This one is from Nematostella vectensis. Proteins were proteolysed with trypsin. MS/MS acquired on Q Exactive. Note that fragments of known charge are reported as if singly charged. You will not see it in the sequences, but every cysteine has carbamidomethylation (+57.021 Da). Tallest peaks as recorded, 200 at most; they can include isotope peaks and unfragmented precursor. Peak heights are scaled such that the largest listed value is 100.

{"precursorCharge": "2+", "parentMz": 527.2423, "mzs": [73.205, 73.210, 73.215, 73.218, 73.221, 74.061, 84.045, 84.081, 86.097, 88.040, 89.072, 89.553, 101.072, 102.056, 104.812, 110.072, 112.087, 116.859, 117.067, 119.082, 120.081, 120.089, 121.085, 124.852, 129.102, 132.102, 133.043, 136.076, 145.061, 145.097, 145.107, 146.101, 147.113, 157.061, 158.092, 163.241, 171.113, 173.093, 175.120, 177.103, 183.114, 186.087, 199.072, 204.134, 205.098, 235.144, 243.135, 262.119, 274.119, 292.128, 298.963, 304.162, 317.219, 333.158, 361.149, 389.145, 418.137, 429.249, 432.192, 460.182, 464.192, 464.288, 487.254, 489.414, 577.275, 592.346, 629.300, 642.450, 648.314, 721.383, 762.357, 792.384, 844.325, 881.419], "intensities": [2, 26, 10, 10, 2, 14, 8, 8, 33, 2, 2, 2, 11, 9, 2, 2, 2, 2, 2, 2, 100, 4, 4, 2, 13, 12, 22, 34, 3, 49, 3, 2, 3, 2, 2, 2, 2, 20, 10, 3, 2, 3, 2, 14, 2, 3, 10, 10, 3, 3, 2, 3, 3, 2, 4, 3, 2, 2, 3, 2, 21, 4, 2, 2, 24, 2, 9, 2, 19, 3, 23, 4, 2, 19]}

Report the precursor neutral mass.
Result 1052.470 Da; calc: (m/z − 1.00728) × 2.

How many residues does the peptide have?
The peptide has 9 residues.

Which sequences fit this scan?
SGFNAICER
Estimated confidence: secure

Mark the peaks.
175.120	y1+ +R
304.162	y2+ +E
464.192	y3+ +C
577.275	y4+ +I
648.314	y5+ +A
762.357	y6+ +N
145.061	b2+ +SG
292.128	b3+ +F
158.092	y1-NH3+
274.119	b3-H2O+
389.145	b4-NH3+
460.182	b5-NH3+
117.067	a2+
333.158	internal FNA
84.045	imm. E-H2O
86.097	imm. L/I
102.056	imm. E
112.087	imm. R-NH3
120.081	imm. F
133.043	imm. C(cam)
121.085	imm. F M+1